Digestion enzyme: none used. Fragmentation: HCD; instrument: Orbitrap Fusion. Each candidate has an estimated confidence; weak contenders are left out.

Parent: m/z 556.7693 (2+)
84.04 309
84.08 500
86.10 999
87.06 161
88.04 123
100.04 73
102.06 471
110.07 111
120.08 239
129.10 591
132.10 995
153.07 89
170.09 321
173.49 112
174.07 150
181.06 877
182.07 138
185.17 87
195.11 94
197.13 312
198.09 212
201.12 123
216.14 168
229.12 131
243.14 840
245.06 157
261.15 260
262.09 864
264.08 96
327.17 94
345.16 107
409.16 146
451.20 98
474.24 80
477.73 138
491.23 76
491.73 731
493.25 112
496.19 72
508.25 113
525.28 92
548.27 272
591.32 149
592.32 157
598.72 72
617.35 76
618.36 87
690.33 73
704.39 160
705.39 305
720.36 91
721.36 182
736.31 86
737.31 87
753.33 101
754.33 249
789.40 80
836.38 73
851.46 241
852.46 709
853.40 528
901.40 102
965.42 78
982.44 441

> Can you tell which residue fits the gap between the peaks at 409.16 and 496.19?
Here the gap is 87.03, a match for serine (S) with its residue mass of 87.03.

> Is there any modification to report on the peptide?
Affirmative: oxidation on M2.

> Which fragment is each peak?
132.10,y1
261.15,y2
617.35,y5
704.39,y6
851.46,y7
262.09,b2
409.16,b3
496.19,b4
753.33,b6
491.23,b8++
243.14,y2-H2O
198.09,b2-CH4SO
245.06,b2-NH3
345.16,b3-CH4SO
87.06,a1
84.04,imm(E-H2O)
84.08,imm(K-NH3)
86.10,imm(L/I)
102.06,imm(E)
120.08,imm(F)

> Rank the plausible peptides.
NM(ox)FSKEVEL
Confidence: almost certain, 99%

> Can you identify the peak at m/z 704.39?
The signal at m/z 704.39 corresponds to y6, namely the last 6 residues (SKEVEL), charge 1+.

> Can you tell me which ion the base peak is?
That's imm(L/I) at m/z 86.10, in other words the immonium ion of leucine or isoleucine.